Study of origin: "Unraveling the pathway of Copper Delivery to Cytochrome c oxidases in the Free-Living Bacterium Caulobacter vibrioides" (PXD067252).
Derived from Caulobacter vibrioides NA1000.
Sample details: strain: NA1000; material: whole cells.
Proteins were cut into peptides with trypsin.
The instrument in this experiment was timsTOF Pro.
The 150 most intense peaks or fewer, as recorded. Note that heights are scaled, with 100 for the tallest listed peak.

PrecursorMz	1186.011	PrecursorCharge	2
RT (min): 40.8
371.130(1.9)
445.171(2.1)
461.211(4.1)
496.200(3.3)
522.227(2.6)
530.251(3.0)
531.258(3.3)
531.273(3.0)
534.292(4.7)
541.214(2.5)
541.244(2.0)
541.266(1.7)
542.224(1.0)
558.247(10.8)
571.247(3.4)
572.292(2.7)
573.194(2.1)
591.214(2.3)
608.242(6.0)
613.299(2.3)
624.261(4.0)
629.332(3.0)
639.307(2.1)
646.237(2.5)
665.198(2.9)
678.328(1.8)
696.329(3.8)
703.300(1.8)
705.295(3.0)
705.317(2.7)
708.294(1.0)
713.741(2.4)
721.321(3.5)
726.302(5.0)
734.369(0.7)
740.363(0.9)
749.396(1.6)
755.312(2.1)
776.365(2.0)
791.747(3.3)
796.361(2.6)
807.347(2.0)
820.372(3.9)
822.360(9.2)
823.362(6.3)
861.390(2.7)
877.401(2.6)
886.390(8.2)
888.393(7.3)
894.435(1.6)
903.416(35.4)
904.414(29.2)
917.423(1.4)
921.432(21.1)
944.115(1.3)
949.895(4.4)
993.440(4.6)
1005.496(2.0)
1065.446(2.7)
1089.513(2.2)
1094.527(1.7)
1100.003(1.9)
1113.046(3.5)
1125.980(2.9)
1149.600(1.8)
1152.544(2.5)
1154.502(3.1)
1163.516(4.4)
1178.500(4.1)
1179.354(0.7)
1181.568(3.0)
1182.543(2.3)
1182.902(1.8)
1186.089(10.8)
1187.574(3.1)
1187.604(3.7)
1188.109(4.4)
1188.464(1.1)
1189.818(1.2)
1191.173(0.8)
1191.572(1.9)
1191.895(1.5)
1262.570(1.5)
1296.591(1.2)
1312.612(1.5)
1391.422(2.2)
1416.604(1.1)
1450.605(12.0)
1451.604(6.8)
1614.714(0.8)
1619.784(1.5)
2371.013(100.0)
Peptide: GDNTGIYTVPAGC(+57.02)YFFM(+15.99)GDNR
Estimated probability: 0.99
Competing matches: -
Theoretical neutral mass: 2370.0045 Da; Share of listed intensity explained: 57%; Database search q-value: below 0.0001; Protein match: Signal peptidase I (CCNA_01629, A0A0H3C8K1); Taxon: Caulobacter vibrioides; Measured neutral mass: 2370.007 Da; Order taken from the database: G1-D2, N3-G5, P10-A11, G12-C13, Y14-F15, G18-R21
Fragment annotation: b5 = 445.171, y4 = 461.211, b6 = 558.247, y5-NH3 = 591.214, y5 = 608.242, b7-H2O = 703.300, b7 = 721.321, y6 = 755.312, b8 = 822.360, b8 13C = 823.362, b9-H2O = 903.416, b9-H2O 13C = 904.414, b9 = 921.432, y8 = 1065.446, b11 = 1089.513, y19 2+ = 1100.003, y12 = 1450.605, y12 13C = 1451.604, p = 2371.013